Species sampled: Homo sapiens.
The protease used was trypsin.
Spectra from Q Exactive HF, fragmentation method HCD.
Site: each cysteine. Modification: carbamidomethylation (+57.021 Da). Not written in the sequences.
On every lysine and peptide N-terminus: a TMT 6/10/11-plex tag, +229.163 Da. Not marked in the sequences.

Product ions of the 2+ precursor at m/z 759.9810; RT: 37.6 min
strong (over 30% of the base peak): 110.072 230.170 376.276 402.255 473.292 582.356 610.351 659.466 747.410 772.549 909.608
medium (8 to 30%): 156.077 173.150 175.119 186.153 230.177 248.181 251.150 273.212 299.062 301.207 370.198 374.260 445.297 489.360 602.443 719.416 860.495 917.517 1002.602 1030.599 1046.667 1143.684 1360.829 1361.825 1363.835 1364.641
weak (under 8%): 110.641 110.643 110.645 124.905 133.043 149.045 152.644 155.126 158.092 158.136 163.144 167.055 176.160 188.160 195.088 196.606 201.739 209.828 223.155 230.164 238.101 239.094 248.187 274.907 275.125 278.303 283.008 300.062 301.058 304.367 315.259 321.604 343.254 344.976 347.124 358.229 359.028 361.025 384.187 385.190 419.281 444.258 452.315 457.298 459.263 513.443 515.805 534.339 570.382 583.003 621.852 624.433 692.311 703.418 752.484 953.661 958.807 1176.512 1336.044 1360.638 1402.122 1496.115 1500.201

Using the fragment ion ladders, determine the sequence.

Precursor: m/z 759.9810; charge: 2+; neutral mass: 1517.947 Da.

From the C-terminus, the y series, with water plus one proton (19.018) as its origin:
y1 376.276: +357.258 = K(+229.16)
y2 489.360: +113.084 = L/I
y3 602.443: +113.083 = L/I
y4 659.466: +57.023 = G
y5 772.549: +113.083 = L/I
y6 909.608: +137.059 = H
y7 1046.667: +137.059 = H
Mass difference, last y ion to MH+: 472.29 = maybe R + S, after taking off the terminal +229.16; order not shown

b fragments, read from the N-terminus, starting with one proton (1.007):
b1 301.207: +300.200 = A with the terminal +229.16
b2 402.255: +101.048 = T
b3 473.292: +71.037 = A
b4 610.351: +137.059 = H
b5 747.410: +137.059 = H
b6 860.495: +113.085 = L/I
b7 917.517: +57.022 = G
b8 1030.599: +113.082 = L/I
b9 1143.684: +113.085 = L/I
Step from the final b ion to the whole peptide (MH+ - H2O): 357.26 = K(+229.16)

Calculated mass 1517.945 Da; matched peptide ATAHHLGLLK. The masses do not tell L from I, so that choice is not read from the ladders.

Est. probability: 0.99
Marked peaks:
110.072	imm(H)
223.155	HL-28 internal
230.170	whole tag
251.150	HL internal
273.212	a1
275.125	HH internal
301.207	b1
374.260	a2
376.276	y1
402.255	b2
445.297	a3
459.263	b7^2
473.292	b3
489.360	y2
515.805	b8^2
582.356	a4
602.443	y3
610.351	b4
659.466	y4
719.416	a5
747.410	b5
772.549	y5
860.495	b6
909.608	y6
917.517	b7
1002.602	a8
1030.599	b8
1046.667	y7
1143.684	b9